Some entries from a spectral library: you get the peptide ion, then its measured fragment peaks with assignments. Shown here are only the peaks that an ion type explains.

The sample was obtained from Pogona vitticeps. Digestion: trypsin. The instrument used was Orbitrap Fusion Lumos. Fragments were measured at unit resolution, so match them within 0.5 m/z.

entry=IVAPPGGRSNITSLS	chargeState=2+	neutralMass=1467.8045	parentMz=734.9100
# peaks
593.57 (100) [y(12)++]
1088.59 (50) [y(11)]
1185.63 (46) [y(12)]
1256.67 (28) [y(13)]
213.27 (14) [b(2)]
185.25 (11) [a(2)]
1062.64 (10) [b(11)]
531.97 (10) [b(11)++]
949.55 (10) [b(10)]
991.56 (9) [y(10)]
284.26 (9) [b(3)]
1163.65 (9) [b(12)]
475.43 (9) [b(10)++]
544.83 (8) [y(11)++]
817.56 (8) [b(9)-H2O]
1250.71 (7) [b(13)]
748.47 (7) [b(8)]
Confidence in the match: firm

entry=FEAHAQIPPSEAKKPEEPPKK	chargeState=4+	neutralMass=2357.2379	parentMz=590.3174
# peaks
521.64 (100) [y(14)+++]
781.68 (83) [y(14)++]
733.17 (80) [y(13)++]
684.34 (60) [b(6)]
797.43 (58) [b(7)]
824.47 (18) [y(7)]
685.21 (13) [b(6) iso1]
772.63 (12) [y(14)-H2O++]
469.43 (12) [y(4)]
694.85 (12) [b(13)-H2O++ or y(19)+++]
724.07 (12) [y(13)-H2O++]
556.28 (11) [b(5)]
489.23 (9) [y(13)+++]
342.73 (9) [b(6)++]
952.54 (8) [y(8)]
399.25 (6) [b(7)++]
Confidence in the match: firm

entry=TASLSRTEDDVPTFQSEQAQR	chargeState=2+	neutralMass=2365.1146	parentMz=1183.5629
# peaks
1290.65 (100) [y(11)]
1174.76 (92) [precursor-H2O++]
1076.49 (90) [b(10)]
1405.67 (62) [y(12)]
961.51 (46) [b(9)]
1191.61 (37) [y(10)]
1520.78 (15) [b(14) or y(13)]
1864.85 (11) [b(17)]
1648.71 (10) [b(15)]
1750.80 (10) [y(15)]
1032.72 (10) [b(19)++]
502.36 (10) [y(4)]
846.44 (9) [y(7) or b(8)]
944.51 (7) [b(9)-NH3]
1094.66 (6) [y(9)]
993.53 (5) [y(8)]
Confidence in the match: firm

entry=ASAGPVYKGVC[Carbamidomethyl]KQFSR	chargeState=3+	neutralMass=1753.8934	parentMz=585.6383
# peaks
799.20 (100) [y(14)++]
735.18 (95) [y(12)++]
763.45 (61) [y(13)++]
509.68 (61) [y(13)+++]
533.35 (42) [y(14)+++]
842.74 (33) [y(15)++]
636.89 (33) [y(10)++]
981.55 (32) [y(8)]
537.33 (17) [y(4)]
825.45 (15) [y(6)]
555.42 (13) [y(9)++]
1109.63 (13) [y(9)]
1272.65 (12) [y(10)]
686.41 (11) [y(11)++]
159.26 (10) [b(2)]
747.68 (10) [b(14)++]
665.40 (9) [y(5)]
287.27 (5) [b(4)]
413.43 (5) [y(6)++]
677.47 (5) [y(11)-H2O++]
924.54 (5) [y(7)]
Confidence in the match: firm

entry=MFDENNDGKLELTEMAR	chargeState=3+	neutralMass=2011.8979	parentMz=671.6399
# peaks
868.08 (100) [y(15)++]
941.61 (54) [y(16)++]
810.62 (27) [y(14)++]
962.51 (26) [y(8)]
849.48 (25) [y(7)]
251.10 (25) [a(2)]
720.35 (19) [y(6)]
746.11 (18) [y(13)++]
607.30 (14) [y(5)]
801.63 (13) [y(14)-H2O++]
859.21 (11) [y(15)-H2O++]
1147.72 (10) [y(10)]
932.61 (9) [y(16)-H2O++]
279.14 (7) [b(2)]
688.81 (6) [y(12)++]
377.24 (5) [y(3)]
1293.53 (4) [b(11)]
1262.64 (3) [y(11)]
Confidence in the match: firm

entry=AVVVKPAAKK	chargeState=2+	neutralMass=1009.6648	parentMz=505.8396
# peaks
421.03 (100) [y(8)++]
840.60 (90) [y(8)]
741.55 (83) [y(7)]
514.40 (63) [y(5)]
642.48 (59) [y(6)]
496.58 (44) [precursor-H2O++]
270.25 (38) [b(3)]
171.13 (38) [b(2)]
470.42 (31) [y(9)++]
479.30 (27) [b(5)-H2O]
864.60 (23) [b(9)]
369.30 (19) [b(4)]
736.44 (13) [b(8)]
371.26 (12) [y(7)++]
Confidence in the match: firm